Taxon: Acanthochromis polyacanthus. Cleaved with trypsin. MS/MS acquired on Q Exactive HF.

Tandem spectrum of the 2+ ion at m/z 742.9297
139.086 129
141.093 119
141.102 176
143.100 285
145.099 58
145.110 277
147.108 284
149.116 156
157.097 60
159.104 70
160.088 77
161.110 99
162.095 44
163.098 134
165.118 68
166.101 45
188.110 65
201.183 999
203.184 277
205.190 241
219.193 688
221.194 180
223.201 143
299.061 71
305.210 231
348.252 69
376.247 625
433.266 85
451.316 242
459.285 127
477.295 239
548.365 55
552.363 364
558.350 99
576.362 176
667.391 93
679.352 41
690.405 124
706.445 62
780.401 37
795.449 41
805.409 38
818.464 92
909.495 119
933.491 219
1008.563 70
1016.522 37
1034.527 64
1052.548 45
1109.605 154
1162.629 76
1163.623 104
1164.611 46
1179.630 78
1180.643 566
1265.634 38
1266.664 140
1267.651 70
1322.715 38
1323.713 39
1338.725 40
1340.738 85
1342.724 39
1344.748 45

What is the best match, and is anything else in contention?
(+304.21)-ATVNQDTK(+304.21) [firm, 99%]

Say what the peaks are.
y1 451.316; y2 552.363; y3 667.391; y4 795.449; y5 909.495; y6 1008.563; y7 1109.605; b1 376.247; b2 477.295; b3 576.362; b4 690.405; b5 818.464; b6 933.491; b7 1034.527; b2-H2O 459.285; b3-H2O 558.350; b7-H2O 1016.522; a1 348.252; a3 548.365; whole tag 305.210

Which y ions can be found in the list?
y1, y2, y3, y4, y5, y6 and y7.

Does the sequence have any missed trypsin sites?
No.

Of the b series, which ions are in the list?
b1, b2, b3, b4, b5, b6 and b7.

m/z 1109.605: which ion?
For m/z 1109.605, the assignment is y7: the last 7 residues (TVNQDTK), charge 1+.